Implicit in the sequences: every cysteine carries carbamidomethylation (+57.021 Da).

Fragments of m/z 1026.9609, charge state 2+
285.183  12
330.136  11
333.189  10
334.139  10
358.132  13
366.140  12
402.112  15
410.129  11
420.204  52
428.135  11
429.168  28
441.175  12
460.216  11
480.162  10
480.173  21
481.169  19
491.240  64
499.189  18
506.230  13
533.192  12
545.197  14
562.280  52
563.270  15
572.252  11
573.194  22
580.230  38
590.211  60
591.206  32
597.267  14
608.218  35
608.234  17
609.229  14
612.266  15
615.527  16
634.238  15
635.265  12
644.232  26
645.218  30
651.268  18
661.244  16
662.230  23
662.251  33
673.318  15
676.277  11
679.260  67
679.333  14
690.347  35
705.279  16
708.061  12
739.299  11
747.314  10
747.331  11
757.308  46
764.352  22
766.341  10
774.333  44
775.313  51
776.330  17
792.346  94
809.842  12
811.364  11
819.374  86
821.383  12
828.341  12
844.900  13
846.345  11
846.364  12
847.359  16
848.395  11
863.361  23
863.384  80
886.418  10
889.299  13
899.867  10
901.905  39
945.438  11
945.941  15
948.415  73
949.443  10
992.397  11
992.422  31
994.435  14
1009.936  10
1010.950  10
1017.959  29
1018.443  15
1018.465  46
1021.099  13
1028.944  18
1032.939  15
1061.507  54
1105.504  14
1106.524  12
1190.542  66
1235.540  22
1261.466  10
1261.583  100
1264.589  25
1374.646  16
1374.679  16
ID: YSNDGAALAELEEQAASADK
How sure: confident
Molecular formula: C85H133N23O36
Calculated mass: 2051.9284 Da
Error: -10.3 ppm
Cleavages seen: 15 of 19
Fragment ions: 358.13 = int(NDGA), 420.20 = y4, 480.17 = b4, 491.24 = y5, 562.28 = y6, 580.23 = a6, 590.21 = b6-18, 591.21 = b6-17, 608.23 = b6, 651.27 = a7, 661.24 = b7-18, 662.25 = b7-17, 673.32 = y7-17, 679.26 = b7, 679.33 = y13-17(2+), 690.35 = y7, 764.35 = a8, 774.33 = b8-18, 775.31 = b8-17, 792.35 = b8, 819.37 = y8, 844.90 = y17(2+), 846.36 = b9-17, 863.38 = b9, 901.91 = y18(2+), 945.44 = y19(2+), 945.94 = y19(2+) M+1, 948.42 = y9, 992.42 = b10, 1017.96 = p-18(2+), 1018.47 = p-17(2+), 1061.51 = y10, 1105.50 = b11, 1190.54 = y11, 1261.58 = y12, 1374.68 = y13

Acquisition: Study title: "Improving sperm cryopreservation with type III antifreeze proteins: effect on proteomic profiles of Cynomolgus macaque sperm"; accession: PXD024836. The sample: organism: Macaca fascicularis; material: sperm. Protein digestion was performed with trypsin. Source instrument: timsTOF Pro.